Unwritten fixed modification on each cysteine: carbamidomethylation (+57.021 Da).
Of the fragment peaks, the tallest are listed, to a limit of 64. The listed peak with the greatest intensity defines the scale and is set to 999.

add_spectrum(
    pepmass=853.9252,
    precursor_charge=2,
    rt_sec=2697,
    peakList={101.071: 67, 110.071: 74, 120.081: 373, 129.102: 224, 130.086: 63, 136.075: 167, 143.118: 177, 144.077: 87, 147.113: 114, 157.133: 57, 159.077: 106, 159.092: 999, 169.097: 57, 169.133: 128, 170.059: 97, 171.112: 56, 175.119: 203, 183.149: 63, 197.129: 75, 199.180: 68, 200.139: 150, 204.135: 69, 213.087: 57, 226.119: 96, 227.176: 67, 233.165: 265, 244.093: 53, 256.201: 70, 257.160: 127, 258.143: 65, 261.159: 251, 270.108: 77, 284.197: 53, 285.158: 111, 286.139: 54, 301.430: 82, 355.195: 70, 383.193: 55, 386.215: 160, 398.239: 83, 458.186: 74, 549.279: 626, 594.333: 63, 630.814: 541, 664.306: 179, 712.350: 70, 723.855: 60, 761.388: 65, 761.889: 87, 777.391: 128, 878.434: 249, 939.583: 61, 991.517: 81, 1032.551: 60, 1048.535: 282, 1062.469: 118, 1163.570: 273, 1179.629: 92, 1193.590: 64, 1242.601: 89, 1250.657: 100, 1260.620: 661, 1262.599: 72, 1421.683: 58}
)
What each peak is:
  159.092 immonium W
  1260.620 y11
  549.279 y4
  630.814 y11++
  120.081 immonium F
  1048.535 y9
  1163.570 y10
  233.165 a2
  261.159 b2
  878.434 y7
  175.119 y1
  664.306 y5
  143.118 internal GL-CO
  136.075 immonium Y
  386.215 y3
  777.391 y6
  1242.601 y11-H2O
  991.517 y8
  270.108 internal PN[Deamidated]G
  723.855 y12++
  213.087 internal PN[Deamidated]
  171.112 internal GL
  383.193 internal PN[Deamidated]GL
  286.139 internal N[Deamidated]GL
Peptide matches: {"IFWPN[Deamidated]GLTIDYPNR": 0.99}
Formula: C81H115N19O22; Calculated mass: 1705.8464 Da; Error: -6.2 ppm; Bonds covered: 11 of 13; Protein: Low-density lipoprotein receptor-related protein 2 (LRP2, F6ZGI6); Residues: 1603-1616; Organism: Equus caballus; Neutral mass: 1705.836 Da; Stretches of unproven order: I1-F2, P12-N13

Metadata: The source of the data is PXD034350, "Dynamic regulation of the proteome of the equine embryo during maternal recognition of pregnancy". The sample was obtained from Equus caballus. Experimental condition: material: embryo (conceptus). For digestion, trypsin was used. Mass spectrometer Q Exactive HF, fragmentation HCD.